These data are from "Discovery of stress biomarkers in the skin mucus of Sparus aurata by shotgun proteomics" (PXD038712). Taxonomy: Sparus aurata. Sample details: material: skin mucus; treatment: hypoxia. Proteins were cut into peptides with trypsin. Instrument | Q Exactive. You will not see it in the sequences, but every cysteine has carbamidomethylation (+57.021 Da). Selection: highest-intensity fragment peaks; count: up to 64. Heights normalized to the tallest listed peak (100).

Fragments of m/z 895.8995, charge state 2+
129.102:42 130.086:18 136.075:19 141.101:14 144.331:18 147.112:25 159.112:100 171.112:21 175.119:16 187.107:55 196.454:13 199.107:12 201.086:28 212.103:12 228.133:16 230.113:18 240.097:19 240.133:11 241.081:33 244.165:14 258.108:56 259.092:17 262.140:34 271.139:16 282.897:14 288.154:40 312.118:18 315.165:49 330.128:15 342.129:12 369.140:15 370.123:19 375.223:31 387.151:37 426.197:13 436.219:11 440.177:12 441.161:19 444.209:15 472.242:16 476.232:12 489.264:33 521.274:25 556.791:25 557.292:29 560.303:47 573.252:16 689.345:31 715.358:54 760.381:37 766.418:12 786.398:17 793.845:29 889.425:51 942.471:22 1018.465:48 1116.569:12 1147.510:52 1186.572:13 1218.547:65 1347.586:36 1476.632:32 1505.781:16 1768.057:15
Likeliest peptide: SVQEEAEEEAEANLDK (confident, 99%)
Chemical formula: C72H115N19O34
Calculated mass: 1789.7854 Da
Error: -0.5 ppm
Share of listed intensity explained: 68%
Bonds covered: 14 of 15
Fragment ions:
147.11 → y_1
262.14 → y_2
375.22 → y_3
489.26 → y_4
560.30 → y_5
689.35 → y_6
760.38 → y_7
889.43 → y_8
1018.47 → y_9
1147.51 → y_10
1218.55 → y_11
1347.59 → y_12
1476.63 → y_13
187.11 → b_2
315.17 → b_3
444.21 → b_4
573.25 → b_5
129.10 → y_1-H2O
130.09 → y_1-NH3
472.24 → y_4-NH3
793.85 → y_14-H2O 2+
426.20 → b_4-H2O
159.11 → a_2
201.09 → internal EA
228.13 → internal VQ
230.11 → internal QE-CO
240.10 → internal QE-H2O
241.08 → internal EE-H2O
258.11 → internal QE
259.09 → internal EE
312.12 → internal EEA-H2O
330.13 → internal EEA
369.14 → internal QEE-H2O
387.15 → internal QEE